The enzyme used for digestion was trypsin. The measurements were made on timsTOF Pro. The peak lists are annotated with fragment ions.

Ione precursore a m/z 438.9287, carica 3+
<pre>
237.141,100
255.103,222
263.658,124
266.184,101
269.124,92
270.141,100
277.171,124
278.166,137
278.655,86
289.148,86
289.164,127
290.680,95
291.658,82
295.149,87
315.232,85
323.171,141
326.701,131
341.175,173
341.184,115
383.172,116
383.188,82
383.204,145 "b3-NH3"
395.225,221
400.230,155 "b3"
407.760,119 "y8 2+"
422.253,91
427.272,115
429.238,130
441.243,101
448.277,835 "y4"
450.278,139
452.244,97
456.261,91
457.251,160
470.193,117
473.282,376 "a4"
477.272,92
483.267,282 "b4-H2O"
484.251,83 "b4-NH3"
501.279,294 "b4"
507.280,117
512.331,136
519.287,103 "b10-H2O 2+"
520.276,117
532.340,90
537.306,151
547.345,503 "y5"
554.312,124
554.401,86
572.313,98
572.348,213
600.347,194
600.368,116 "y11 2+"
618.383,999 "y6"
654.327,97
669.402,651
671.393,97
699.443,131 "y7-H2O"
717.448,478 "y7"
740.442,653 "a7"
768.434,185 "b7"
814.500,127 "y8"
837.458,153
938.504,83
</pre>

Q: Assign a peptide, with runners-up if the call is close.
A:
1) DRKTPVAVSTIK (confident, 99%)

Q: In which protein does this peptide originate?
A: TonB-dependent receptor (BKM63_04855, A0A1J7BY14), residues 121 to 132; number of other genes with the same peptide: 1.

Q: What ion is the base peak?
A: For m/z 618.383, the assignment is y6: the last 6 residues (AVSTIK), charge 1+.